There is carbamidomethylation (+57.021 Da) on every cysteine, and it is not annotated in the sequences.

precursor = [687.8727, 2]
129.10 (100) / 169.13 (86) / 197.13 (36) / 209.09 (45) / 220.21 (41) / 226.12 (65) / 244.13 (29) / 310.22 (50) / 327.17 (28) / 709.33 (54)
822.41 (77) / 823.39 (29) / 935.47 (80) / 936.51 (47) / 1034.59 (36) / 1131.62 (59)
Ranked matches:
#1 DKPVLLYENQR (prob. 90%)
Elemental formula: C61H99N17O19
Theoretical neutral mass: 1373.7303 Da
Precursor mass error: +0.4 ppm
Explained intensity: 33%
Cleavages seen: 3 of 10
Species: Streptococcus pneumoniae
Observed mass: 1373.731 Da
Marked peaks: 822.41 y6 | 226.12 b2-18 | 1131.62 y9 | 709.33 y5 | 244.13 b2

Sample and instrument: Sample from Streptococcus pneumoniae TIGR4. Sample conditions: strain: TIGR4; material: purified 70S ribosome; genotype: wild type; extract: in-gel trypsin digest, three gel slices. Protein digestion was performed with trypsin. Acquisition instrument: Q Exactive HF.